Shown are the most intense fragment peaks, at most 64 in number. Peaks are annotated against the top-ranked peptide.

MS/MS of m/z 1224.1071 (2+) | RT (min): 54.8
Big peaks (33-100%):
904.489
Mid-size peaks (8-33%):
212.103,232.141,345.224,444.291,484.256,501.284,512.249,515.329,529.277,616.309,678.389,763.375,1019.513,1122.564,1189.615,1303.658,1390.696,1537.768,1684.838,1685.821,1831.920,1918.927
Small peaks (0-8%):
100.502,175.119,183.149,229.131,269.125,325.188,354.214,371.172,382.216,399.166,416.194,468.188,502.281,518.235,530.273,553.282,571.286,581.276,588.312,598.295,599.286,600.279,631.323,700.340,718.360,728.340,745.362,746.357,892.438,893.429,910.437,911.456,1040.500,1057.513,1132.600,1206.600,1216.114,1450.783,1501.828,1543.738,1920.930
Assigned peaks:
* 175.12 = y1 +R
* 232.14 = y2 +G
* 345.22 = y3 +I
* 444.29 = y4 +V
* 515.33 = y5 +A
* 678.39 = y6 +Y
* 904.49 = y8 +PE
* 1019.51 = y9 +D
* 1132.60 = y10 +I
* 1189.62 = y11 +G
* 1303.66 = y12 +N
* 1390.70 = y13 +S
* 1537.77 = y14 +F
* 1684.84 = y15 +F
* 1831.92 = y16 +F
* 1918.93 = y17 +S
* 416.19 = b4
* 529.28 = b5 +L
* 616.31 = b6 +S
* 763.38 = b7 +F
* 910.44 = b8 +F
* 1057.51 = b9 +F
* 1543.74 = b14
* 399.17 = b4-NH3
* 512.25 = b5-NH3
* 598.30 = b6-H2O
* 599.29 = b6-NH3
* 745.36 = b7-H2O
* 746.36 = b7-NH3
* 892.44 = b8-H2O
* 893.43 = b8-NH3
* 1040.50 = b9-NH3
* 501.28 = a5
* 588.31 = a6
* 212.10 = internal PN
* 269.13 = internal GPN
* 325.19 = internal PNL
Best hit: FGPNLSFFFSNGIDPEYAVIGR
Certainty: 0.99
Next best: n/a
Elemental formula: C116H163N27O32
Theoretical neutral mass: 2446.1957 Da
Intensity explained: 78%
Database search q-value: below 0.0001
Source protein: Fused isobutyryl-CoA mutase (icmF, F0RHS9)
Neutral mass: 2446.200 Da

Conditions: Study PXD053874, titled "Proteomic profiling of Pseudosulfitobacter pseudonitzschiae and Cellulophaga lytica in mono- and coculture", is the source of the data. Organisms in this study: Cellulophaga lytica and Pseudosulfitobacter pseudonitzschiae. Experimental condition: material: cells from agar colonies; medium: RMAR agar (1.2% agar). Proteins were proteolysed with trypsin. The instrument in this experiment was Orbitrap Exploris 480; ions were fragmented by HCD.